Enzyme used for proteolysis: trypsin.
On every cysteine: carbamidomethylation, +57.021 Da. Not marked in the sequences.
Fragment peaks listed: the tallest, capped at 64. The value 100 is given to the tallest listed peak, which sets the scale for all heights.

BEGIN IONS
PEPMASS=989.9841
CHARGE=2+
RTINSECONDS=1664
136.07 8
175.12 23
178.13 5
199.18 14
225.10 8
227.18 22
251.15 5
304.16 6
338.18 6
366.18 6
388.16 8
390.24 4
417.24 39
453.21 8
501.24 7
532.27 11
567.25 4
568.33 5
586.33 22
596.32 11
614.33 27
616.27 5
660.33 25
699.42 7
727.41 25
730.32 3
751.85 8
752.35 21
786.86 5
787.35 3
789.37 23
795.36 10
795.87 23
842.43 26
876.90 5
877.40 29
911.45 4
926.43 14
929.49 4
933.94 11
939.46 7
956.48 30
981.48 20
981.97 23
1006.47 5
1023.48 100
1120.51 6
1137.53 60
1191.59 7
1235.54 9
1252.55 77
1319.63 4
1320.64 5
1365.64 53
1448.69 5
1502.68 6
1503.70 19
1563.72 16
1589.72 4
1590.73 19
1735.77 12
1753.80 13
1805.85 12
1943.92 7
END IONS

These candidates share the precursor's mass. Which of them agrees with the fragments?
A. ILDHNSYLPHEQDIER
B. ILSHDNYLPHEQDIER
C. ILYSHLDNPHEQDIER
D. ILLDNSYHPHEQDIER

Answer: C
Looking at matched b and y ions, we get 12 for A, 12 for B, 23 for C and 12 for D.

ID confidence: secure
Fragment matches:
- 1023.48: y8
- 1252.55: y10
- 1137.53: y9
- 1365.64: y11
- 417.24: y3
- 956.48: b8
- 614.33: b5
- 842.43: b7
- 660.33: y5
- 727.41: b6
- 175.12: y1
- 789.37: y6
- 586.33: a5
- 227.18: b2
- 981.48: p-NH3++
- 199.18: a2
- 926.43: y7
- 1735.77: y14-NH3
- 596.32: b5-H2O
- 532.27: y4
- 795.36: y13++
- 1235.54: y10-NH3
- 388.16: internal YSH
- 751.85: y12++
- 225.10: internal SH
- 136.07: imm Y
- 453.21: internal SHLD
- 501.24: internal LYSH
- 939.46: b8-NH3
- 699.42: a6
- 1120.51: y9-NH3
- 1502.68: y12
- 304.16: y2
- 366.18: internal HLD
- 338.18: internal SHL
- 251.15: internal HL
- 1006.47: y8-NH3
- 1320.64: b11 M+1
- 786.86: y13-NH3++
- 876.90: y14++
- 390.24: b3
- 1319.63: b11
- 1589.72: y13